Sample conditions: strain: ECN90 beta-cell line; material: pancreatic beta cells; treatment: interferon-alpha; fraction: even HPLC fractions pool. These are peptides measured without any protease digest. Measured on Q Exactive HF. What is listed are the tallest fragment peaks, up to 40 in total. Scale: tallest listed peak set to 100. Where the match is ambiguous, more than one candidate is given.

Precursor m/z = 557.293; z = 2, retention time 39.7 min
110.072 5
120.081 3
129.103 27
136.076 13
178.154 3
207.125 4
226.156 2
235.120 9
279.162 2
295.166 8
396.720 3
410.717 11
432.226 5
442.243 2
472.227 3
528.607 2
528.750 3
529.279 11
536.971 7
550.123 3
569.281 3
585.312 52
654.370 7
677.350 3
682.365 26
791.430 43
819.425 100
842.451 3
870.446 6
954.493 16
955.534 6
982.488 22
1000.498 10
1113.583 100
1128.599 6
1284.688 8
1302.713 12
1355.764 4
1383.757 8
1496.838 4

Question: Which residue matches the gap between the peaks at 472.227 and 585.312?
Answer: The spacing of 113.085 matches leucine or isoleucine (L/I), whose residue mass is 113.084.

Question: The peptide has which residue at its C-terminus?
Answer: L/I, that is, leucine or isoleucine.

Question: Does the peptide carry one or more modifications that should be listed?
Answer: No, nothing to report.

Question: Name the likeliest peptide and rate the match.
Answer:
1. SRNGGIPHYL (confident)

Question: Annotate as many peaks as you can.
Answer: immonium H (110.072), immonium Y (136.076), int PH-CO (207.125), int PH (235.120), y2+ (295.166), y3+ (432.226), b5+ (472.227), y4+ (529.279), b6+ (585.312), a7+ (654.370), b7+ (682.365), a8+ (791.430), b8+ (819.425), y8+ (870.446), a9+ (954.493), b9+ (982.488), prec+ (1113.583)

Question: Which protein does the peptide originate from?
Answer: CLIP-associating protein 1 (CLASP1, Q7Z460), residues 842 to 851.

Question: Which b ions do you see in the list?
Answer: b5, b6, b7, b8 and b9.